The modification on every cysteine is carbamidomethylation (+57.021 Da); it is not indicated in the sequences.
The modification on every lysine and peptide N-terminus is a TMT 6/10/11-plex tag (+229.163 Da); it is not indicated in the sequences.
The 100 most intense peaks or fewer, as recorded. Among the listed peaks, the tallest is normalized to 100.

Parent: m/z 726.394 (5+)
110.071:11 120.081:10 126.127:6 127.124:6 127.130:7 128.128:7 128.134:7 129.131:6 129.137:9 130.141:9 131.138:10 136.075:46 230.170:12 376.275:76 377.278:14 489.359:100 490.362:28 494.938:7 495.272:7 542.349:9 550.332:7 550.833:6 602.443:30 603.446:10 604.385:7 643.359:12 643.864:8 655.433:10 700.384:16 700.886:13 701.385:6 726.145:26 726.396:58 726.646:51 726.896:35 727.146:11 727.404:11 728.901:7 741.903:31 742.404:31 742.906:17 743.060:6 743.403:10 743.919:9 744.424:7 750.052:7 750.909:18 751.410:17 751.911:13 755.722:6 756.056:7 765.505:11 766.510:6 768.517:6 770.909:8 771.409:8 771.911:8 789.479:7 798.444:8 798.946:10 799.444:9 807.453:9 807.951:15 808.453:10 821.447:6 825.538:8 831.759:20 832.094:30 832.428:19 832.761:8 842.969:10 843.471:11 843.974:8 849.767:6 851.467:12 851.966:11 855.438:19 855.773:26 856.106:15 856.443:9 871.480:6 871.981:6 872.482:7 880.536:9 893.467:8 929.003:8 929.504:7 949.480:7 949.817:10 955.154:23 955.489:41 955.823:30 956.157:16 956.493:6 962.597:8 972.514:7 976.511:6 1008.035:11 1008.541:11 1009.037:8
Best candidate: QAILIGHHGENTIAGNASQTVEALADYLIK, carrying a sodium ion in place of a proton (+21.982 Da) at an undetermined site
Probability correct: 90%
Not ruled out: n/a
Protein's organism: Chaetomium thermophilum | Neutral mass: 3626.934 Da
Fragment assignments: H immonium (110.071), reporter ion (126.127), reporter ion (127.124), reporter ion (127.130), reporter ion (128.128), reporter ion (128.134), reporter ion (129.131), reporter ion (129.137), reporter ion (130.141), reporter ion (131.138), Y immonium (136.075), cleaved tag (230.170), y1+ (376.275), y1+ isotope (377.278), y2+ (489.359), y2+ isotope (490.362), b3+ (542.349), b8++ (550.332), b8++ isotope (550.833), y3+ (602.443), y3+ isotope (603.446), b10++ (643.359), b10++ isotope (643.864), b4+ (655.433), b11++ (700.384), b11++ isotope (700.886), b11++ 2nd isotope (701.385), prec^5 (726.396), b12-H2O++ (741.903), b12-H2O++ isotope (742.404), b12-H2O++ 2nd isotope (742.906), b12-H2O++ 3rd isotope (743.403), y11++ (743.919), y11++ isotope (744.424), b12++ (750.909), b12++ isotope (751.410), b12++ 2nd isotope (751.911), y4+ (765.505), y4+ isotope (766.510), b5+ (768.517), b13-H2O++ (798.444), b13-H2O++ isotope (798.946), b13-H2O++ 2nd isotope (799.444), b13++ (807.453), y12++ (807.951), y12++ isotope (808.453), b6+ (825.538), b22+++ (831.759), b22+++ isotope (832.094), b22+++ 2nd isotope (832.428), b22+++ 3rd isotope (832.761), b14++ (842.969), b14++ isotope (843.471), b14++ 2nd isotope (843.974), y13++ (851.467), y13++ isotope (851.966), b23+++ (855.438), b23+++ isotope (855.773), b23+++ 2nd isotope (856.106), b23+++ 3rd isotope (856.443), b15++ (871.480), b15++ isotope (871.981), b15++ 2nd isotope (872.482), y5+ (880.536), b26+++ (955.154), b26+++ isotope (955.489), b26+++ 2nd isotope (955.823), b26+++ 3rd isotope (956.157), b7+ (962.597), y16++ (972.514), y17++ (1008.035), y17++ isotope (1008.541), y17++ 2nd isotope (1009.037)

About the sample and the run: Source organism: Thermochaetoides thermophila. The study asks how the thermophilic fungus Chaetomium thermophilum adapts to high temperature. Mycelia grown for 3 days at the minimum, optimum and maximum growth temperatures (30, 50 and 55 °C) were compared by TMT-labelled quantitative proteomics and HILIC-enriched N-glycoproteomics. Conditions of this sample: strain: CGMCC 3.17990; material: mycelium; medium: CCM medium; time: 3 days growth; temperature: 30, 50 and 55 °C mixed in one TMT set; fraction: 13. For digestion, trypsin was used. Spectra were acquired by HCD fragmentation; the instrument was Q Exactive Plus.